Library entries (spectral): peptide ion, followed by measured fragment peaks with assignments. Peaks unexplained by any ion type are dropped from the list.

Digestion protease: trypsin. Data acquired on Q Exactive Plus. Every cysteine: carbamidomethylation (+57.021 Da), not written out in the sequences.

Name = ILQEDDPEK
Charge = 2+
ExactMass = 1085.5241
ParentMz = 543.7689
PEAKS
84.045 | 6.9 immonium E-H2O; 84.081 | 13.3 immonium K-NH3; 86.097 | 100.0 immonium L/I
101.071 | 13.6 immonium Q; 102.055 | 2.4 immonium E; 129.102 | 13.8 y1-H2O
130.086 | 3.4 y1-NH3; 147.112 | 12.5 y1; 199.106 | 1.9 internal PE-CO
199.180 | 52.2 a2; 227.102 | 7.3 internal PE; 227.174 | 14.2 b2
242.150 | 2.7 internal LQ; 373.207 | 44.4 y3; 421.680 | 9.4 y7-H2O^2
488.235 | 8.0 y4; 603.259 | 7.0 y5; 732.305 | 17.6 y6
842.347 | 7.6 y7-H2O; 843.332 | 23.6 y7-NH3; 860.355 | 21.8 y7
973.443 | 11.0 y8
Reliability: confident, 99%

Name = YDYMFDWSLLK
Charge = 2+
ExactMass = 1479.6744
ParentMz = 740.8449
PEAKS
120.081 | 4.7 immonium F; 129.102 | 3.3 y1-H2O; 130.086 | 4.3 y1-NH3
136.076 | 100.0 immonium Y; 147.113 | 3.0 y1; 251.103 | 30.2 a2
260.198 | 13.0 y2; 267.117 | 14.2 internal YM-CO; 279.097 | 40.3 b2
295.110 | 4.2 internal YM; 373.281 | 3.7 y3; 442.161 | 18.0 b3
460.313 | 13.4 y4; 646.392 | 17.1 y5; 761.417 | 14.8 y6
908.484 | 46.9 y7; 1039.529 | 24.2 y8; 1202.585 | 19.4 y9
Reliability: confident, 99%

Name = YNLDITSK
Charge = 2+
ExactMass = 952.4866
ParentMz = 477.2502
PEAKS
74.061 | 1.8 immonium T; 84.081 | 4.9 immonium K-NH3; 86.097 | 23.4 immonium L/I
87.056 | 1.4 immonium N; 88.040 | 1.2 immonium D; 129.102 | 7.8 y1-H2O
130.086 | 3.2 y1-NH3; 136.076 | 100.0 immonium Y; 147.113 | 6.5 y1
197.128 | 1.1 internal IT-H2O; 200.139 | 1.6 internal NL-CO; 201.123 | 2.3 internal LD-CO
215.139 | 2.0 internal IT; 216.133 | 2.5 y2-H2O; 228.133 | 3.5 internal NL
229.118 | 2.6 internal LD; 234.144 | 11.5 y2; 250.118 | 4.0 a2
261.087 | 7.9 b2-NH3; 278.113 | 18.4 b2; 317.182 | 1.1 y3-H2O
335.192 | 16.3 y3; 343.160 | 2.3 internal NLD; 448.275 | 11.9 y4
468.734 | 1.6 precursor-NH3^2; 489.199 | 2.7 b4-NH3; 563.303 | 13.2 y5
658.372 | 1.2 y6-H2O; 676.386 | 19.2 y6; 773.401 | 8.0 y7-NH3
790.429 | 13.3 y7
Reliability: confident, 99%